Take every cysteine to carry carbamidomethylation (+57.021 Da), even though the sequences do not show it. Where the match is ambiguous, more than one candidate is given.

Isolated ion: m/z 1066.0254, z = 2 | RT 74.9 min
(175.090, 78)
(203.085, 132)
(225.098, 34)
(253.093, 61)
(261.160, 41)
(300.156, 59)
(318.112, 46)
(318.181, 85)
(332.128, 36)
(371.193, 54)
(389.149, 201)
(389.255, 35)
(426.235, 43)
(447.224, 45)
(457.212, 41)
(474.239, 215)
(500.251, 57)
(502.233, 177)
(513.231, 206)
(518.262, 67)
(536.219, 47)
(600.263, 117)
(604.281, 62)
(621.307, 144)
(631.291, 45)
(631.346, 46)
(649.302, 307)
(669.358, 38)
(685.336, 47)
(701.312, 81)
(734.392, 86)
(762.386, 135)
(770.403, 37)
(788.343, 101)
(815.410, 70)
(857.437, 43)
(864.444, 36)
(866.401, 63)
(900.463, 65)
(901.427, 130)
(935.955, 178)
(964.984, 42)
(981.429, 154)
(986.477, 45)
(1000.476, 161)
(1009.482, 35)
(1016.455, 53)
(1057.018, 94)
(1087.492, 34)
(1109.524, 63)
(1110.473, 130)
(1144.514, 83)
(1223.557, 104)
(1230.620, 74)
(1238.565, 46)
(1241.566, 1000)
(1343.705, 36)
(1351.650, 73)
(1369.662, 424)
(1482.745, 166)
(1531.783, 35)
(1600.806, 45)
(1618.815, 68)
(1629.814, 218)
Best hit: AMEGIFIKPGADLSTSHDEL
Confidence in the match: secure, 99%
Modifications: none; Monoisotopic mass: 2130.0303 Da; Error: +2.8 ppm; Matched intensity: 84%; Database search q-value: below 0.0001; Precursor neutral mass: 2130.036 Da; Order not shown by the fragments: A1-M2, H17-D18
Peak assignments: 513.231 y4+; 600.263 y5+ +S; 701.312 y6+ +T; 788.343 y7+ +S; 901.427 y8+ +L; 1016.455 y9+ +D; 1087.492 y10+ +A; 1144.514 y11+ +G; 1241.566 y12+ +P; 1369.662 y13+ +K; 685.336 y13++; 1482.745 y14+ +I; 1629.814 y15+ +F; 815.410 y15++; 900.463 y17++ +GI; 964.984 y18++ +E; 203.085 b2+ +AM; 332.128 b3+ +E; 389.149 b4+ +G; 502.233 b5+ +I; 649.302 b6+ +F; 762.386 b7+ +I; 1230.620 b12+; 1343.705 b13+ +L; 1531.783 b15+ +ST; 1618.815 b16+ +S; 935.955 b18++ +HD; 1000.476 b19++ +E; 1223.557 y12-H2O+; 1351.650 y13-H2O+; 631.291 b6-H2O+; 1600.806 b16-H2O+; 175.090 a2+; 474.239 a5+; 621.307 a6+; 734.392 a7+; 1057.018 parent-H2O++; 225.098 SH internal; 253.093 HD internal; 261.160 IF internal; 300.156 EGI internal; 318.112 MEG internal; 318.181 GIF internal; 389.255 FIK internal; 447.224 EGIF internal

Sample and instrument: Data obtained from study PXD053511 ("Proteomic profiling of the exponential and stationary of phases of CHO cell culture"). Sample from Cricetulus griseus. Sample conditions: strain: CHO-K1GS (non-antibody producing); material: cell pellet; medium: CD FortiCHO with 4 mM L-glutamine; treatment: cycloheximide before harvest; dose: 100 µg/ml for 5 min; time: 96 h (exponential phase). Protease: trypsin. Fragment spectra were generated by HCD and measured on Orbitrap Eclipse.